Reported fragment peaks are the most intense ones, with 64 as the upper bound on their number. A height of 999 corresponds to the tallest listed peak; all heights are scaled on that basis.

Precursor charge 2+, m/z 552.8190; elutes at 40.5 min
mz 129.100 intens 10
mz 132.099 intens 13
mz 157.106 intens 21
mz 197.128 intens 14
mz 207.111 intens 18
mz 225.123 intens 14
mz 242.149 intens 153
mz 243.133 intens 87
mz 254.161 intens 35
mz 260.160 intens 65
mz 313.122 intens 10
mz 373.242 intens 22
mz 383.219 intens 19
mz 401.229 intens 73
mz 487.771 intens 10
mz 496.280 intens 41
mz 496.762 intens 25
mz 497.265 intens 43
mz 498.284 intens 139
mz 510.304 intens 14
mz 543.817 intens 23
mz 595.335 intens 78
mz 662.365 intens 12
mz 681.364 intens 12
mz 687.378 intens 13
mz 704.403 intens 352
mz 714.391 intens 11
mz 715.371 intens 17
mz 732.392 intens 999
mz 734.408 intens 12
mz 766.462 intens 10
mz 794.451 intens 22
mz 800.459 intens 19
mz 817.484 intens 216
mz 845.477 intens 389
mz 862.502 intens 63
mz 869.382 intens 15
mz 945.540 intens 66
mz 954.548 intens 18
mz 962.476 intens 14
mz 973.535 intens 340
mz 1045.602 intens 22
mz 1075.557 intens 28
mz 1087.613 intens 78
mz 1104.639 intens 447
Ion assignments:
132.10,y1+
242.15,y2-H2O+
243.13,y2-NH3+
254.16,b2+
260.16,y2+
373.24,y3+
383.22,b3-H2O+
401.23,b3+
498.28,b4+
510.30,y4+
543.82,precursor-H2O++
595.34,b5+
687.38,y6-NH3+
704.40,y6+
715.37,b6-NH3+
732.39,b6+
817.48,a7+
845.48,b7+
945.54,a8+
973.54,b8+
Suggested sequence: RPFPPHIQL
Match probability: 99%
PTMs: none; Elemental formula: C53H81N15O11; Theoretical neutral mass: 1103.6240 Da; Precursor mass error: -0.5 ppm; Matched intensity: 76%; Bond coverage: 7 of 8; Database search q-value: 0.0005; Organism: Homo sapiens; Order not shown by the fragments: R1-P2

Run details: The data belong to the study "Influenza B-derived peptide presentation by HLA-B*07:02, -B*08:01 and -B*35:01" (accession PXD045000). Derived from Homo sapiens. Cryomilled cell lysis, HLA-I immunoaffinity purification with W6/32, acid elution, RP-HPLC fractionation pooled into 9 pools, iRT peptides spiked; DDA LC-MS/MS on Q Exactive Plus. Conditions of this sample: strain: C1R.B*07:02; material: B-lymphoblastoid cells; genotype: transfected with HLA-B*07:02; treatment: uninfected; extract: HLA class I peptides immunopurified with W6/32 antibody; fraction: pool 3. Proteolytic digestion was not part of the sample preparation.